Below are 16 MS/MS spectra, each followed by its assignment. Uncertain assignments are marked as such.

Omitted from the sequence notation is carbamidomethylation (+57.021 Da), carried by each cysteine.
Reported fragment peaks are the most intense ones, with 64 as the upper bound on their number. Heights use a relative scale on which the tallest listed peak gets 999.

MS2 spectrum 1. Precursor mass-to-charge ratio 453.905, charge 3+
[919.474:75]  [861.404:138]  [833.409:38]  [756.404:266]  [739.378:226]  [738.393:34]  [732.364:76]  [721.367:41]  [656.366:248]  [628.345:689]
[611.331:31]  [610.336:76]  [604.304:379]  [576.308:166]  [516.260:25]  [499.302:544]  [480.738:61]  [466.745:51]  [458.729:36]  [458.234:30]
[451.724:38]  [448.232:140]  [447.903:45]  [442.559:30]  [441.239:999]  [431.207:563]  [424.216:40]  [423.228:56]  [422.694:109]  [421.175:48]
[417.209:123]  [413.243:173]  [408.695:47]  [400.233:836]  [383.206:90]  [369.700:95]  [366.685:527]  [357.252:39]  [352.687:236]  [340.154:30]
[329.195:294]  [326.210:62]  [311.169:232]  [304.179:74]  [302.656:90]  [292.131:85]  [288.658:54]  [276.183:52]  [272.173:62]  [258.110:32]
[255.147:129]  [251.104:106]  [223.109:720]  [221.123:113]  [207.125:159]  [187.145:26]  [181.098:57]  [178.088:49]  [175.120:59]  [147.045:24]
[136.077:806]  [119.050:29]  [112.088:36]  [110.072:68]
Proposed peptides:
1) RFHYQEVAGPR, secure
PTMs: none | Elemental formula: C61H90N20O16 | Share of listed intensity explained: 77% | Bond coverage: 9 of 10 | Measured neutral mass: 1358.693 Da | Order not fixed by the main ion series: R1-F2
Ion assignments: 175.120 y(1); 272.173 y(2); 329.195 y(3); 400.233 y(4); 499.302 y(5); 628.345 y(6); 756.404 y(7); 919.474 y(8); 304.179 b(2); 441.239 b(3); 221.123 b(3) 2+; 604.304 b(4); 302.656 b(4) 2+; 732.364 b(5); 366.685 b(5) 2+; 861.404 b(6); 431.207 b(6) 2+; 480.738 b(7) 2+; 516.260 b(8) 2+; 255.147 y(2)-NH3; 383.206 y(4)-NH3; 610.336 y(6)-H2O; 738.393 y(7)-H2O; 739.378 y(7)-NH3; 369.700 y(7)-H2O 2+; 451.724 y(8)-NH3 2+; 423.228 b(3)-H2O; 424.216 b(3)-NH3; 422.694 b(6)-NH3 2+; 276.183 a(2); 413.243 a(3); 576.308 a(4); 833.409 a(6); 447.903 precursor-H2O 3+; 448.232 precursor-NH3 3+; 258.110 internal QE; 292.131 internal YQ; 421.175 internal YQE; 110.072 imm. H; 112.088 imm. R-NH3; 136.077 imm. Y

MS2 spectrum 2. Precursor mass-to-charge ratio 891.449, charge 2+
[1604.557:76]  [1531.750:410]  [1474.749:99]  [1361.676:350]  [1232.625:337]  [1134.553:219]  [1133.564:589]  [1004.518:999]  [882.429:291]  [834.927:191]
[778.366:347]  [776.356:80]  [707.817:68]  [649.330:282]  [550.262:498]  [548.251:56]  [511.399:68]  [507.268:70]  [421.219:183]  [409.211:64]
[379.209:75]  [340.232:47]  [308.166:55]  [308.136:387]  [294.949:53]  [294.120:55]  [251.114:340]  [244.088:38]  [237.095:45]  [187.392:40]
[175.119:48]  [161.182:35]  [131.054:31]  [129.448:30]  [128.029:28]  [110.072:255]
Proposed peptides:
1) (ac)-AHGLEVEPSALEQGFR, secure
PTMs: acetylation on the N-terminus | Elemental formula: C78H120N22O26 | Share of listed intensity explained: 78% | Bond coverage: 10 of 15 | Measured neutral mass: 1780.883 Da | Order not fixed by the main ion series: P8-E12, G14-F15
Ion assignments: 175.119 y(1); 379.209 y(3); 507.268 y(4); 1004.518 y(9); 1133.564 y(10); 1232.625 y(11); 1361.676 y(12); 1474.749 y(13); 834.927 y(15) 2+; 251.114 b(2); 308.136 b(3); 421.219 b(4); 550.262 b(5); 649.330 b(6); 778.366 b(7); 882.429 precursor-H2O 2+; 110.072 imm. H

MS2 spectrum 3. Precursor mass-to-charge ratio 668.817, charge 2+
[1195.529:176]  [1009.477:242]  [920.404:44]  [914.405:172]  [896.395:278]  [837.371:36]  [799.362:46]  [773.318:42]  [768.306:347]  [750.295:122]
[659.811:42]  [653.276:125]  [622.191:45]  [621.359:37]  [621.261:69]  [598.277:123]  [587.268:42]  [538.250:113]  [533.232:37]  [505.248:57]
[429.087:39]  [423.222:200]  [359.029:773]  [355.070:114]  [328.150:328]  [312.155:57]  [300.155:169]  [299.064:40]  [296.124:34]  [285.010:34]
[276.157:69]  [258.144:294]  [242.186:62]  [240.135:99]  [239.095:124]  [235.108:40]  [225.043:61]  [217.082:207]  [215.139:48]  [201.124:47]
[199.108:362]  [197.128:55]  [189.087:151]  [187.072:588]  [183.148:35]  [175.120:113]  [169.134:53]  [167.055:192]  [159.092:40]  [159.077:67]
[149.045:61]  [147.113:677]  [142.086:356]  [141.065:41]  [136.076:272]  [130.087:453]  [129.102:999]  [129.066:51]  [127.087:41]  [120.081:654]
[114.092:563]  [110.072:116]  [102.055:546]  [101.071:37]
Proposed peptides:
1) (ac)-VGELKDDDFEK, secure
PTMs: acetylation on the N-terminus | Elemental formula: C58H89N13O23 | Share of listed intensity explained: 71% | Bond coverage: 10 of 10 | Measured neutral mass: 1335.619 Da | Order not fixed by the main ion series: none
Ion assignments: 147.113 y(1); 276.157 y(2); 423.222 y(3); 538.250 y(4); 653.276 y(5); 768.306 y(6); 896.395 y(7); 1009.477 y(8); 505.248 y(8) 2+; 1195.529 y(10); 598.277 y(10) 2+; 142.086 b(1); 199.108 b(2); 328.150 b(3); 914.405 b(8); 129.102 y(1)-H2O; 130.087 y(1)-NH3; 258.144 y(2)-H2O; 750.295 y(6)-H2O; 114.092 a(1); 300.155 a(3); 659.811 precursor-H2O 2+; 159.077 internal GE-CO; 187.072 internal GE; 242.186 internal LK; 102.055 imm. E; 120.081 imm. F

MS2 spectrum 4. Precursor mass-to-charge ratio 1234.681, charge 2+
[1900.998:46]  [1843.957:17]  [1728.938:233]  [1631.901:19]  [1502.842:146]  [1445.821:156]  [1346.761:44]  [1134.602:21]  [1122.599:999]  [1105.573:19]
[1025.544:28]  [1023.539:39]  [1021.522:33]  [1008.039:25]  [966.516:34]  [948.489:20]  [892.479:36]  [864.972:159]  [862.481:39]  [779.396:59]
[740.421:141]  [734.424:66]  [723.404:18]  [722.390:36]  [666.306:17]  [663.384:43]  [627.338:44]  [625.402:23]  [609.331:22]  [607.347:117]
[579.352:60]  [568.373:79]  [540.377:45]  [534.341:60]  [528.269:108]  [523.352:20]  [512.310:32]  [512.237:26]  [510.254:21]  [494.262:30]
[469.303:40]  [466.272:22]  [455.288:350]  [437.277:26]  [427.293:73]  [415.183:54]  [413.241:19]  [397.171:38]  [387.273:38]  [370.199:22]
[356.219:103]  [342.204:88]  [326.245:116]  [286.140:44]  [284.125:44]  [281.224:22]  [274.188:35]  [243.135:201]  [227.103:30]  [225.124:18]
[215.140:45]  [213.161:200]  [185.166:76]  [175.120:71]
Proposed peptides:
1) LVLEIGDPEGPLLPYQAEFLVR, secure
PTMs: none | Elemental formula: C116H182N26O33 | Share of listed intensity explained: 84% | Bond coverage: 17 of 21 | Measured neutral mass: 2467.347 Da | Order not fixed by the main ion series: L1-V2, P8-E9, P11-L13
Ion assignments: 175.120 y(1); 274.188 y(2); 387.273 y(3); 534.341 y(4); 663.384 y(5); 734.424 y(6); 862.481 y(7); 1025.544 y(8); 1122.599 y(9); 1445.821 y(12); 1502.842 y(13); 1728.938 y(15); 864.972 y(15) 2+; 1843.957 y(16); 1900.998 y(17); 213.161 b(2); 326.245 b(3); 455.288 b(4); 568.373 b(5); 740.421 b(7); 966.516 b(9); 1023.539 b(10); 1346.761 b(13); 1105.573 y(9)-NH3; 437.277 b(4)-H2O; 185.166 a(2); 427.293 a(4); 540.377 a(5); 215.140 internal LE-CO; 225.124 internal LE-H2O; 227.103 internal PE; 243.135 internal LE; 284.125 internal PEG; 286.140 internal IGD; 342.204 internal VLE; 356.219 internal LEI; 413.241 internal LEIG; 415.183 internal EIGD; 494.262 internal PEGPL; 607.347 internal PEGPLL

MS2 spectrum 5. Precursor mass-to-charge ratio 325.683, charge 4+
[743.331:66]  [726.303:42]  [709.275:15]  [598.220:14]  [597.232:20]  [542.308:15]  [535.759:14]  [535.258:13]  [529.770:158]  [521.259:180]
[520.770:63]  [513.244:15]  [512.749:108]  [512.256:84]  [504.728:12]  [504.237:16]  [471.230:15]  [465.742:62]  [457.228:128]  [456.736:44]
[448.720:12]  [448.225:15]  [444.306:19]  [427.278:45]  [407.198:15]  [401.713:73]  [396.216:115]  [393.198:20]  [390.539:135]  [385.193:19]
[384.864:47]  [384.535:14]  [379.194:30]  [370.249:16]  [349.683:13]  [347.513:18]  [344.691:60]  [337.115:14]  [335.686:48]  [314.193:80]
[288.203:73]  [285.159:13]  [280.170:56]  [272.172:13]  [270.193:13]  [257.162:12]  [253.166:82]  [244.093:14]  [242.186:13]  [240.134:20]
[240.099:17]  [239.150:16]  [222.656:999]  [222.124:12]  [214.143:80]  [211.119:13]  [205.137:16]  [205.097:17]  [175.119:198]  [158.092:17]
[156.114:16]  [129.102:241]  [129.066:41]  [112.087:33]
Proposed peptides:
1) LKQQNEDLRR, secure
PTMs: none | Elemental formula: C53H94N20O18 | Share of listed intensity explained: 65% | Bond coverage: 8 of 9 | Measured neutral mass: 1298.703 Da | Order not fixed by the main ion series: L8-R9
Ion assignments: 175.119 y(1); 444.306 y(3); 222.656 y(3) 2+; 280.170 y(4) 2+; 344.691 y(5) 2+; 401.713 y(6) 2+; 465.742 y(7) 2+; 529.770 y(8) 2+; 396.216 y(9) 3+; 242.186 b(2); 370.249 b(3); 158.092 y(1)-NH3; 314.193 y(2)-NH3; 427.278 y(3)-NH3; 214.143 y(3)-NH3 2+; 542.308 y(4)-NH3; 335.686 y(5)-H2O 2+; 393.198 y(6)-NH3 2+; 456.736 y(7)-H2O 2+; 457.228 y(7)-NH3 2+; 520.770 y(8)-H2O 2+; 521.259 y(8)-NH3 2+; 244.093 internal NE; 257.162 internal KQ; 270.193 internal LR; 112.087 imm. R-NH3

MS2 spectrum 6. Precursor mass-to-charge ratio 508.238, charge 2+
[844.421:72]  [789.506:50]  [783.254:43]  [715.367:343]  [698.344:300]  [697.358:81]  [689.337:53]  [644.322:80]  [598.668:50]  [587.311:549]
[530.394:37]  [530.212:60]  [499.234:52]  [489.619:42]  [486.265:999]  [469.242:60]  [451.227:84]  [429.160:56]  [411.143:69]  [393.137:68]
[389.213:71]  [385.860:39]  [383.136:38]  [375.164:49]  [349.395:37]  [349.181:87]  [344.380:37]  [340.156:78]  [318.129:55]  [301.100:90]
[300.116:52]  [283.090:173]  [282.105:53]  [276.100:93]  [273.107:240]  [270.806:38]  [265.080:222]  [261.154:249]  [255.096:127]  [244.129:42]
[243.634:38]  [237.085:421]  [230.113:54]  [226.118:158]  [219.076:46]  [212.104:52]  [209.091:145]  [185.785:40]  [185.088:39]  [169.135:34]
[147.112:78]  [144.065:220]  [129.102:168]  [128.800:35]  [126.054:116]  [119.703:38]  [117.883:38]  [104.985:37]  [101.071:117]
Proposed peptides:
1) (ac)-EEQTPQNK, secure
PTMs: acetylation on the N-terminus | Elemental formula: C41H66N12O18 | Share of listed intensity explained: 65% | Bond coverage: 7 of 7 | Measured neutral mass: 1014.461 Da | Order not fixed by the main ion series: none
Ion assignments: 147.112 y(1); 261.154 y(2); 389.213 y(3); 486.265 y(4); 243.634 y(4) 2+; 587.311 y(5); 715.367 y(6); 844.421 y(7); 301.100 b(2); 429.160 b(3); 530.212 b(4); 129.102 y(1)-H2O; 244.129 y(2)-NH3; 469.242 y(4)-NH3; 697.358 y(6)-H2O; 698.344 y(6)-NH3; 349.181 y(6)-H2O 2+; 283.090 b(2)-H2O; 411.143 b(3)-H2O; 144.065 a(1); 273.107 a(2); 499.234 precursor-H2O 2+; 212.104 internal QT-H2O; 226.118 internal PQ; 230.113 internal QT; 101.071 imm. Q

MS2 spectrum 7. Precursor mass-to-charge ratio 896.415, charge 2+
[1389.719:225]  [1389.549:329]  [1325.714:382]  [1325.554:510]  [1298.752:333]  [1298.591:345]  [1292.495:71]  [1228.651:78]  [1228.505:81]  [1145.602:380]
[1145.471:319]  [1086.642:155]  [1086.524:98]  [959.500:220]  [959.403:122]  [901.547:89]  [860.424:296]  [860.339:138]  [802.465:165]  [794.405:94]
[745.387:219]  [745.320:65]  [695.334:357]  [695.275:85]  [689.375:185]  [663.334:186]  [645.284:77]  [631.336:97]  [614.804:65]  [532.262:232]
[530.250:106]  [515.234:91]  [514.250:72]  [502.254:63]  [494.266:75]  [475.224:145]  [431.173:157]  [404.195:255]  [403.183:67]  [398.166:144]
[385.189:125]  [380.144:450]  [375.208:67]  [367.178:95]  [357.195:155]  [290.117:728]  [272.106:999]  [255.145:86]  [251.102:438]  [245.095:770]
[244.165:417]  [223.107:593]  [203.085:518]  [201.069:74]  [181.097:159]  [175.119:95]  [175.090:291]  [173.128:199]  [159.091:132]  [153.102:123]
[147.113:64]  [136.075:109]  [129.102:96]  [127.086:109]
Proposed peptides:
1) AMSIPM(ox)WVDNVQCPK, probable
PTMs: oxidation on M6 | Elemental formula: C77H122N20O23S3 | Share of listed intensity explained: 27% | Bond coverage: 5 of 14 | Measured neutral mass: 1790.815 Da | Order not fixed by the main ion series: A1-M2, I4-Q12
Ion assignments: 147.113 y(1); 244.165 y(2); 404.195 y(3); 203.085 b(2); 290.117 b(3); 129.102 y(1)-H2O; 272.106 b(3)-H2O; 385.189 b(4)-H2O; 175.090 a(2); 431.173 internal PM(ox)W; 159.091 imm. W

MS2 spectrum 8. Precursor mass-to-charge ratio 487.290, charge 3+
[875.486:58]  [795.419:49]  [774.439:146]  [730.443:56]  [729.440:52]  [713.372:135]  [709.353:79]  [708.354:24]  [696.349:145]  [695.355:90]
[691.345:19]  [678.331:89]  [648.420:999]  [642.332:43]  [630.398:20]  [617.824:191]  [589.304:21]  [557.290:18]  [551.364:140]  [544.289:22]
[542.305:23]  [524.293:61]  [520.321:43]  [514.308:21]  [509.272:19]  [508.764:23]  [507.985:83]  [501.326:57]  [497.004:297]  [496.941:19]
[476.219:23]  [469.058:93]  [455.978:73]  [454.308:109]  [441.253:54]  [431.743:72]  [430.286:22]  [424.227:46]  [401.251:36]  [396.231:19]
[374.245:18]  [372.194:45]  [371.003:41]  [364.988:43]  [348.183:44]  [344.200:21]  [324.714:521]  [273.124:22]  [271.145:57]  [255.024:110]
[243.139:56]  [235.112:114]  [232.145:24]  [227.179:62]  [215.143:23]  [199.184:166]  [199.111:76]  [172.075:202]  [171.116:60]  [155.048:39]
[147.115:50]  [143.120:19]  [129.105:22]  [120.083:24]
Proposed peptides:
1) (ac)-KEERKVPPPIPK, secure
PTMs: acetylation on the N-terminus | Elemental formula: C67H114N18O18 | Share of listed intensity explained: 37% | Bond coverage: 6 of 11 | Measured neutral mass: 1458.848 Da | Order not fixed by the main ion series: E2-K5, P9-P11
Ion assignments: 147.115 y(1); 454.308 y(4); 551.364 y(5); 648.420 y(6); 324.714 y(6) 2+; 374.245 y(7) 2+; 171.116 b(1); 129.105 y(1)-H2O; 143.120 a(1); 730.443 precursor 2+

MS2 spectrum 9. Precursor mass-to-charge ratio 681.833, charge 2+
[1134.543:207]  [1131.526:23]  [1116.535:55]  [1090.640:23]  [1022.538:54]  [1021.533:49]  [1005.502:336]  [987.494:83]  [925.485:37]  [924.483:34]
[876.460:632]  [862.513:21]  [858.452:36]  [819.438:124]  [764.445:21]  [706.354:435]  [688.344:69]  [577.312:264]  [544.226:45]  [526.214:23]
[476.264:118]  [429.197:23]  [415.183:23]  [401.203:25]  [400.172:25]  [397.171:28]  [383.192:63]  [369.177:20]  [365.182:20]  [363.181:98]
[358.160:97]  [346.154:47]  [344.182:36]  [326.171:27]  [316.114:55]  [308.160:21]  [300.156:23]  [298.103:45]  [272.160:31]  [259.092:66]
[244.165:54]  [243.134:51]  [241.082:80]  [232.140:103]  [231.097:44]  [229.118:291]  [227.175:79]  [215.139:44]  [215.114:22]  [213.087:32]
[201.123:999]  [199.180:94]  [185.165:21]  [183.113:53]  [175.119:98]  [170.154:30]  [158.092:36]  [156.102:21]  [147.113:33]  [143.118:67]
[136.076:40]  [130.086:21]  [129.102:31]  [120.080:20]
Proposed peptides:
1) DLEEGIQ(deam)TLMGR, secure
PTMs: deamidation on Q7 | Elemental formula: C56H95N15O22S | Share of listed intensity explained: 82% | Bond coverage: 10 of 11 | Measured neutral mass: 1361.651 Da | Order not fixed by the main ion series: D1-L2
Ion assignments: 175.119 y(1); 232.140 y(2); 363.181 y(3); 476.264 y(4); 577.312 y(5); 706.354 y(6); 819.438 y(7); 876.460 y(8); 1005.502 y(9); 1134.543 y(10); 229.118 b(2); 358.160 b(3); 544.226 b(5); 1131.526 b(10); 158.092 y(1)-NH3; 215.114 y(2)-NH3; 346.154 y(3)-NH3; 688.344 y(6)-H2O; 858.452 y(8)-H2O; 987.494 y(9)-H2O; 1116.535 y(10)-H2O; 526.214 b(5)-H2O; 201.123 a(2); 213.087 internal Q(deam)T-H2O; 215.139 internal TL; 231.097 internal Q(deam)T; 241.082 internal EE-H2O; 243.134 internal LE; 259.092 internal EE; 298.103 internal EEG-H2O; 300.156 internal EGI; 316.114 internal EEG; 326.171 internal IQ(deam)T-H2O; 344.182 internal IQ(deam)T; 401.203 internal GIQ(deam)T; 429.197 internal LEEG

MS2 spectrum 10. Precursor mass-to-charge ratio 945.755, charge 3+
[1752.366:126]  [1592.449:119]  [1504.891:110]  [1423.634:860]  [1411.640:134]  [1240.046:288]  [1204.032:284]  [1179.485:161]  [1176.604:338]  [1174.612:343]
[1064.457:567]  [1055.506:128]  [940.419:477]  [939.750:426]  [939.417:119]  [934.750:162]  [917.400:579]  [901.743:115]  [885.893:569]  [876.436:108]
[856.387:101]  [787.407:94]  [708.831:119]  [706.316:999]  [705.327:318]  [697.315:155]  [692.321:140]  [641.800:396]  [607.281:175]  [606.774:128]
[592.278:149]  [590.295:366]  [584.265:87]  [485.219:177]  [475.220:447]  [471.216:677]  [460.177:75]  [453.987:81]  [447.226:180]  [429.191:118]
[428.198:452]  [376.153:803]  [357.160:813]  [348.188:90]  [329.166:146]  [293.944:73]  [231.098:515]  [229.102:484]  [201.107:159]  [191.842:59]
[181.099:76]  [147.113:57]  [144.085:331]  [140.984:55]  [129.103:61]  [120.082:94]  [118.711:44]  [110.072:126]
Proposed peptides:
1) (ac)-MGQAGSTISNSHAQPFDFPDDNQNSK, probable
PTMs: acetylation on the N-terminus | Elemental formula: C118H175N35O45S | Share of listed intensity explained: 24% | Bond coverage: 8 of 25 | Measured neutral mass: 2834.243 Da | Order not fixed by the main ion series: M1-Q14, P15-F16, P19-D20, N22-Q23, N24-S25
Ion assignments: 147.113 y(1); 348.188 y(3); 590.295 y(5); 705.327 y(6); 917.400 y(8); 1064.457 y(9); 1179.485 y(10); 1423.634 y(12); 129.103 y(1)-H2O; 939.750 precursor-H2O 3+; 110.072 imm. H; 120.082 imm. F

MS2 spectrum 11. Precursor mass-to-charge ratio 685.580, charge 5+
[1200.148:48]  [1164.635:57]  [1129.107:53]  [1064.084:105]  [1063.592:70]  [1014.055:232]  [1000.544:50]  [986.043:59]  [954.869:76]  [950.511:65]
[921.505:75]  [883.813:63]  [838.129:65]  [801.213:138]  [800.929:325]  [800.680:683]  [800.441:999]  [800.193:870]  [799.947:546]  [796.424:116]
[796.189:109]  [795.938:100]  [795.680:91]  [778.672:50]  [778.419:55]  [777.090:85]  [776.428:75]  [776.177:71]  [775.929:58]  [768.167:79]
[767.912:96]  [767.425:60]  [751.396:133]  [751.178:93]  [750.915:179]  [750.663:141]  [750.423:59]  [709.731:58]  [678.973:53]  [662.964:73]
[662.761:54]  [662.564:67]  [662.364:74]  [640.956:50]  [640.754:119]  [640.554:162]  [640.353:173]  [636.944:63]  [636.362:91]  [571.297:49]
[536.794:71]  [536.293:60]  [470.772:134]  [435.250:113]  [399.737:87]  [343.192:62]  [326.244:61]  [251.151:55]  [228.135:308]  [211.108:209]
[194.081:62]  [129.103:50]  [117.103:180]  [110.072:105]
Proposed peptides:
1) VQPTHVIHLAAMVGGLFRNIKYNLDFWRK, probable
PTMs: none | Elemental formula: C160H247N45O37S | Share of listed intensity explained: 30% | Bond coverage: 12 of 28 | Measured neutral mass: 3422.864 Da | Order not fixed by the main ion series: V1-Q2, P3-V6, G14-K21, Y22-L24, F26-K29
Ion assignments: 636.362 y(4); 751.396 y(5); 571.297 y(8) 2+; 1014.055 y(16) 2+; 1063.592 y(17) 2+; 1129.107 y(18) 2+; 1164.635 y(19) 2+; 1200.148 y(20) 2+; 800.441 y(20) 3+; 838.129 y(21) 3+; 883.813 y(22) 3+; 921.505 y(23) 3+; 228.135 b(2); 662.364 b(6); 129.103 y(1)-H2O; 211.108 b(2)-NH3; 110.072 imm. H

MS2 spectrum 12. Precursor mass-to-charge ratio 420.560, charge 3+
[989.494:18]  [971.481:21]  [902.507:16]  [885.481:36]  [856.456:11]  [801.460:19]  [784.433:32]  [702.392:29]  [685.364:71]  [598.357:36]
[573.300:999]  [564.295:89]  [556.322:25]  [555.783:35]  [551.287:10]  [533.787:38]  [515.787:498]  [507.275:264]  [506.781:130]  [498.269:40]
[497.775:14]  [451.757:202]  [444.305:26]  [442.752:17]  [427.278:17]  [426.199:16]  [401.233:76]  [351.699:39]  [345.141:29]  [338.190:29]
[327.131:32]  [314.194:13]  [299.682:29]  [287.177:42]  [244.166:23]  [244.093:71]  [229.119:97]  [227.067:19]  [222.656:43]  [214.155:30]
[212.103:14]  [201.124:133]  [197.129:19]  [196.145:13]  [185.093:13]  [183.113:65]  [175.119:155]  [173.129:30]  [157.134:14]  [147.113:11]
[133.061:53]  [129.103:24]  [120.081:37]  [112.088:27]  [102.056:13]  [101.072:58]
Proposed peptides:
1) IDQTVEELRR selected as M+1, probable
PTMs: none | Elemental formula: C52H91N17O19 | Share of listed intensity explained: 84% | Bond coverage: 8 of 9 | Measured neutral mass: 1258.658 Da (M+1 peak) | Order not fixed by the main ion series: L8-R9
Ion assignments: 175.119 y(1); 444.305 y(3); 222.656 y(3) 2+; 287.177 y(4) 2+; 702.392 y(5); 351.699 y(5) 2+; 801.460 y(6); 401.233 y(6) 2+; 902.507 y(7); 451.757 y(7) 2+; 515.787 y(8) 2+; 573.300 y(9) 2+; 229.119 b(2); 314.194 y(2)-NH3; 427.278 y(3)-NH3; 556.322 y(4)-NH3; 685.364 y(5)-NH3; 784.433 y(6)-NH3; 885.481 y(7)-NH3; 442.752 y(7)-H2O 2+; 506.781 y(8)-H2O 2+; 507.275 y(8)-NH3 2+; 564.295 y(9)-H2O 2+; 533.787 b(9)-H2O 2+; 201.124 a(2); 244.093 internal DQ; 327.131 internal DQT-H2O; 345.141 internal DQT; 101.072 imm. Q; 102.056 imm. E; 112.088 imm. R-NH3

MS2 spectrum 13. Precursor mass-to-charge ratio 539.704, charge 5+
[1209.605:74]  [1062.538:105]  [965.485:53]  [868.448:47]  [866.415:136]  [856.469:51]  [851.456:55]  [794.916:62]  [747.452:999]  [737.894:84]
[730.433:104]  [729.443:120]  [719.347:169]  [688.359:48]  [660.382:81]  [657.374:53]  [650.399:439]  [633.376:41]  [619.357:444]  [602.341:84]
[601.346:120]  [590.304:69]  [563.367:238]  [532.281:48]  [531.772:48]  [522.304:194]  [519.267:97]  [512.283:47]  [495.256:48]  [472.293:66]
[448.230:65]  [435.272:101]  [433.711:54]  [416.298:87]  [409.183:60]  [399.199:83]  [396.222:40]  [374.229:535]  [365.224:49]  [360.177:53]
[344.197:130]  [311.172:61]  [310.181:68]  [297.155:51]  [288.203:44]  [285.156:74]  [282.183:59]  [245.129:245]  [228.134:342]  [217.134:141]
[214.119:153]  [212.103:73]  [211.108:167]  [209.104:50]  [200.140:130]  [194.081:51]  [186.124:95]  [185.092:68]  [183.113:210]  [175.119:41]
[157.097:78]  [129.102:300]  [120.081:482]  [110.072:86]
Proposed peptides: unknown
Measured neutral mass: 2693.484 Da

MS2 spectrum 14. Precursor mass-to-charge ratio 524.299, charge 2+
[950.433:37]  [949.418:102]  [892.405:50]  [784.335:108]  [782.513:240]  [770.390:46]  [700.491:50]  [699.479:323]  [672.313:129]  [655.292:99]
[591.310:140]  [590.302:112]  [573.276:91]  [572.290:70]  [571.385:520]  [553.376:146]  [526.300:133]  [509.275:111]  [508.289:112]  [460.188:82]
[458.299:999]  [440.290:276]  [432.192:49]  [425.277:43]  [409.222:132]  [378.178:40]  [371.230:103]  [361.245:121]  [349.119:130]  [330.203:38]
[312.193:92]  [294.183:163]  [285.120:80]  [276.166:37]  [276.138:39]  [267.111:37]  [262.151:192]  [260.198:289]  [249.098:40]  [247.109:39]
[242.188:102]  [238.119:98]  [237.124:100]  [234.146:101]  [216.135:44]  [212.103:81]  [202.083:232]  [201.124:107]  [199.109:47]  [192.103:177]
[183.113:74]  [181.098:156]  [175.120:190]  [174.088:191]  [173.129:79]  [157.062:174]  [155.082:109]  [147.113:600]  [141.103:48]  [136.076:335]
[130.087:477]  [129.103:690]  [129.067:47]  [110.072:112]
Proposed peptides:
1) NSM(ox)KLPTLK, secure
PTMs: oxidation on M3 | Elemental formula: C45H82N12O14S | Share of listed intensity explained: 65% | Bond coverage: 7 of 8 | Measured neutral mass: 1046.583 Da | Order not fixed by the main ion series: N1-S2
Ion assignments: 147.113 y(1); 260.198 y(2); 361.245 y(3); 458.299 y(4); 571.385 y(5); 699.479 y(6); 202.083 b(2); 349.119 b(3); 590.302 b(5); 129.103 y(1)-H2O; 130.087 y(1)-NH3; 242.188 y(2)-H2O; 440.290 y(4)-H2O; 553.376 y(5)-H2O; 782.513 y(7)-CH4SO; 285.120 b(3)-CH4SO; 460.188 b(4)-NH3; 526.300 b(5)-CH4SO; 572.290 b(5)-H2O; 573.276 b(5)-NH3; 770.390 b(7)-H2O; 174.088 a(2); 181.098 internal PT-H2O; 199.109 internal PT; 276.138 internal M(ox)K; 294.183 internal LPT-H2O; 312.193 internal LPT; 425.277 internal LPTL

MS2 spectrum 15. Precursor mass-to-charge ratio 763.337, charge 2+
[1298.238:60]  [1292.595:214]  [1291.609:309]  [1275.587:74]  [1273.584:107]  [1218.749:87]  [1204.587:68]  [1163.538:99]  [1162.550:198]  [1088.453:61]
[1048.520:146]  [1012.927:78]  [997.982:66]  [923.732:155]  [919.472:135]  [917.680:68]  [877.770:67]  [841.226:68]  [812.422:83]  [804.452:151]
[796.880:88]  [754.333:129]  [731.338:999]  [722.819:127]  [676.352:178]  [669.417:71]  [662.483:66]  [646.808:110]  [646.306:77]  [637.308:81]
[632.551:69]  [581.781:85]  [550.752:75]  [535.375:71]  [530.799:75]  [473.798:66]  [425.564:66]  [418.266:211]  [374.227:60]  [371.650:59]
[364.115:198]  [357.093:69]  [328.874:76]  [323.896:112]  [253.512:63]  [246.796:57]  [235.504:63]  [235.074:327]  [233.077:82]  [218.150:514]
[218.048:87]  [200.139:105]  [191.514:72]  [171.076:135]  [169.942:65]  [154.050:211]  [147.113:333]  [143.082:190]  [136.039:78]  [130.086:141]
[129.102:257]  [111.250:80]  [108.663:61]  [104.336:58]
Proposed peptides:
1) SM(ox)ENEDKEETVAK, secure
PTMs: oxidation on M2 | Elemental formula: C60H100N16O28S | Share of listed intensity explained: 58% | Bond coverage: 9 of 12 | Measured neutral mass: 1524.659 Da | Order not fixed by the main ion series: S1-M2, T10-V11
Ion assignments: 147.113 y(1); 218.150 y(2); 418.266 y(4); 676.352 y(6); 804.452 y(7); 919.472 y(8); 1048.520 y(9); 1162.550 y(10); 581.781 y(10) 2+; 1291.609 y(11); 646.306 y(11) 2+; 235.074 b(2); 364.115 b(3); 129.102 y(1)-H2O; 130.086 y(1)-NH3; 200.139 y(2)-H2O; 1273.584 y(11)-H2O; 637.308 y(11)-H2O 2+; 171.076 b(2)-CH4SO; 731.338 precursor-CH4SO 2+; 754.333 precursor-H2O 2+; 646.808 y(11) 2+ isotope

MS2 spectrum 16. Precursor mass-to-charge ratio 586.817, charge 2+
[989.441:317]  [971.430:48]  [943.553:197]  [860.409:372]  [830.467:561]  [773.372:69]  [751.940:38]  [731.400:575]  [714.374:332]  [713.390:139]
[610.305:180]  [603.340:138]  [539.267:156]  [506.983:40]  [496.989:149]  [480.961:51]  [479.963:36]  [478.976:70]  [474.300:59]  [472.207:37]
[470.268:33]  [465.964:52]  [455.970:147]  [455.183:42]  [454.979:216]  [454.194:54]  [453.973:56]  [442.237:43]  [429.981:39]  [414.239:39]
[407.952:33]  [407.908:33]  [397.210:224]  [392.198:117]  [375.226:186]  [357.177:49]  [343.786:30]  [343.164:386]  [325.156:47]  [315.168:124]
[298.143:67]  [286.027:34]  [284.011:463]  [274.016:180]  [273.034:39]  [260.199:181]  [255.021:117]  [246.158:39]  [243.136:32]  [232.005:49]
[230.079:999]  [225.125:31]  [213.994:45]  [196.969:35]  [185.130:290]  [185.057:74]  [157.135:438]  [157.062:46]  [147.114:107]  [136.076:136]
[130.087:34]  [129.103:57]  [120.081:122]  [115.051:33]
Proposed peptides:
1) NN(deam)LVQEVDLK, favoured
2) N(deam)NLVQEVDLK, outside chance
Localization is not certain.
Measured neutral mass: 1171.619 Da
Ion assignments under the best match: 147.114 y(1); 260.199 y(2); 375.226 y(3); 474.300 y(4); 603.340 y(5); 731.400 y(6); 830.467 y(7); 943.553 y(8); 230.079 b(2); 343.164 b(3); 442.237 b(4); 129.103 y(1)-H2O; 130.087 y(1)-NH3; 713.390 y(6)-H2O; 714.374 y(6)-NH3; 325.156 b(3)-H2O; 315.168 a(3); 414.239 a(4); 357.177 internal VQE; 470.268 internal LVQE; 472.207 internal QEVD

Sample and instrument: Organism(s): Homo sapiens. Enzyme used for proteolysis: trypsin. The data were collected using HCD fragmentation.